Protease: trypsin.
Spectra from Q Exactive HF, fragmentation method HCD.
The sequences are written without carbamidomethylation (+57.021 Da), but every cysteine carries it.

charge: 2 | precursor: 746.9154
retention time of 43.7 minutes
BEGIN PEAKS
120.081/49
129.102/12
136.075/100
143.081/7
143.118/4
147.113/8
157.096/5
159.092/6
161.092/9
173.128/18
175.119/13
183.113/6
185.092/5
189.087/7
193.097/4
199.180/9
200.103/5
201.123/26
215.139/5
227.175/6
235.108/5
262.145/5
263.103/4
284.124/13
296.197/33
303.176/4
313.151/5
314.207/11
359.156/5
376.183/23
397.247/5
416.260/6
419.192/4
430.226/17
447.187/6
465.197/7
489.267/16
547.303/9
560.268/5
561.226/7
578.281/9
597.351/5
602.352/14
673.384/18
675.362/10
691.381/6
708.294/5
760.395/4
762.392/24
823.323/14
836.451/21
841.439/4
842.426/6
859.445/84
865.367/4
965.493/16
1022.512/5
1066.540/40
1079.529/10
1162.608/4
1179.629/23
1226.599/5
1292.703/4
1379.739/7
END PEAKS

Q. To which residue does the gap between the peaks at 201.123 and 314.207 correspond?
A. gap=113.084; residue=leucine or isoleucine (L/I); residue mass=113.084

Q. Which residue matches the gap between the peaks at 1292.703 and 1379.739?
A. Measured gap 87.036 versus residue mass 87.032: a match to serine (S).

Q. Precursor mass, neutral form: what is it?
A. Result 1491.816 Da; calc: (m/z − 1.00728) × 2.

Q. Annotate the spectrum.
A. 147.113 (y1 +K) | 376.183 (y3 +ND) | 489.267 (y4 +I) | 602.352 (y5 +L) | 673.384 (y6 +A) | 836.451 (y7 +Y) | 965.493 (y8 +E) | 1066.540 (y9 +T) | 1179.629 (y10 +L) | 1292.703 (y11 +I) | 1379.739 (y12 +S) | 201.123 (b2 +IS) | 314.207 (b3 +I) | 129.102 (y1-H2O) | 359.156 (y3-NH3) | 1162.608 (y10-NH3) | 183.113 (b2-H2O) | 296.197 (b3-H2O) | 173.128 (a2) | 199.180 (internal-IL-CO) | 215.139 (internal-LT) | 227.175 (internal-IL) | 235.108 (internal-YA) | 465.197 (internal-TEYA) | 136.075 (immonium Y)

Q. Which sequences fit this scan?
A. ISILTEYALINDK
Estimated probability: 99%
Not ruled out: n/a